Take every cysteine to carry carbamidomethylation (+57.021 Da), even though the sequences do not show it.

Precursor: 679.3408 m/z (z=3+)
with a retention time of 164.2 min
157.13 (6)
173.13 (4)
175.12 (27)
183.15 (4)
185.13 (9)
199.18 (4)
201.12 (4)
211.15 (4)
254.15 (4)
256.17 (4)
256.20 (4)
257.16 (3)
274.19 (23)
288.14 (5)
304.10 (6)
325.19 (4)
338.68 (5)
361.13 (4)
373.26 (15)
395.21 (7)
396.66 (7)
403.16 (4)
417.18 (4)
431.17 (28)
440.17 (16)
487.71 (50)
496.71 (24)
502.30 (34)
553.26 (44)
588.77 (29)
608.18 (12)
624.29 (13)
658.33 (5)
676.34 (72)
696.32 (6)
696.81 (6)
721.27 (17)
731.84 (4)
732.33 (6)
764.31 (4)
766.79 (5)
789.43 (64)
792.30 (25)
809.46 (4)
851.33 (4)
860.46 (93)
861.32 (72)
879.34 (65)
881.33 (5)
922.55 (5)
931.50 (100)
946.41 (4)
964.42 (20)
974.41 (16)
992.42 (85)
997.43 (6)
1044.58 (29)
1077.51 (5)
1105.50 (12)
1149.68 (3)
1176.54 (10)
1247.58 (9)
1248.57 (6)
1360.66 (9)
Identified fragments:
mz,ion
175.12,y1 +R
789.43,y7
395.21,y7(2+)
860.46,y8 +A
931.50,y9 +A
1044.58,y10 +I
992.42,b9
1105.50,b10 +I
1176.54,b11 +A
1247.58,b12 +A
254.15,b3-64
974.41,b9-18
256.17,internal IAA
Assignment: M(+15.99)GISTETQQIAASEAAQKR
Estimated confidence: probable, 90%
Lower-ranked matches: none close
PTMs: oxidation on M1
Chemical formula: C82H142N26O32S
Theoretical neutral mass: 2035.0004 Da
Matched intensity: 39%
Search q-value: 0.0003
Neutral mass: 2035.001 Da

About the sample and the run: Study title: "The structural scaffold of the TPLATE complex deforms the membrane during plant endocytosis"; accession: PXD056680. The sample was taken from Arabidopsis thaliana. The peptides come from proteins digested with trypsin.